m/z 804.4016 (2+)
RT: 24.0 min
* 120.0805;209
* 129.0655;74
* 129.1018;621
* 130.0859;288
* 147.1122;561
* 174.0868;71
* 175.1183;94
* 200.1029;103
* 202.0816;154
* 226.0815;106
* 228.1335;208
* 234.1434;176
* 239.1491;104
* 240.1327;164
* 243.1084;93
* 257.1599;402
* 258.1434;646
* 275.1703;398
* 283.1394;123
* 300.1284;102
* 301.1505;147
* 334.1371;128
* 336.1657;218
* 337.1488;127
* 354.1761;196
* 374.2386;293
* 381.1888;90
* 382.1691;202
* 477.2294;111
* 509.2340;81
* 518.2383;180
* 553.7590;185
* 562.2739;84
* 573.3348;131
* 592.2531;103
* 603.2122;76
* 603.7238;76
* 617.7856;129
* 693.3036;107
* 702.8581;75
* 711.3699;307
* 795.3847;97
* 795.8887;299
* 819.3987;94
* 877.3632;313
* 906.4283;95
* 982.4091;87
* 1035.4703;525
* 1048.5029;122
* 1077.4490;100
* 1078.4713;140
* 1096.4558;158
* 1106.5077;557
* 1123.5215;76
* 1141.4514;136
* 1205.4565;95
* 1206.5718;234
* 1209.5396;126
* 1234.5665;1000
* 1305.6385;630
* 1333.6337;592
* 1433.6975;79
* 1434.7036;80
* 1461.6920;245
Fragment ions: 147.1122 -> y1+; 275.1703 -> y2+; 374.2386 -> y3+; 573.3348 -> y5+; 711.3699 -> y12++; 334.1371 -> b3+; 819.3987 -> b7+; 906.4283 -> b8+; 1035.4703 -> b9+; 518.2383 -> b9++; 1106.5077 -> b10+; 553.7590 -> b10++; 1234.5665 -> b11+; 617.7856 -> b11++; 1333.6337 -> b12+; 1461.6920 -> b13+; 129.1018 -> y1-H2O+; 130.0859 -> y1-NH3+; 257.1599 -> y2-H2O+; 258.1434 -> y2-NH3+; 702.8581 -> y12-NH3++; 509.2340 -> b9-H2O++; 1206.5718 -> a11+; 1305.6385 -> a12+; 1433.6975 -> a13+; 795.8887 -> parent-NH3++; 200.1029 -> internal-AQ; 228.1335 -> internal-QV; 120.0805 -> Imm-F; 1434.7036 -> a13+ M+1
Possible peptides:
* ADFIRESSEAQVQK, very high, 99%
Mods: none
Elemental formula: C68H110N20O25
Calculated mass: 1606.7951 Da
Bonds covered: 9 of 13
Protein's organism: Homo sapiens
Observed mass: 1606.789 Da

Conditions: The biological source of the sample is Homo sapiens. Recorded for this sample: strain: A549; material: cell lysate immunoprecipitate; genotype: FGFR3 overexpression; extract: anti-FLAG immunoprecipitation. Cleavage enzyme: trypsin. Fragment spectra were generated by HCD and measured on Orbitrap Exploris 480.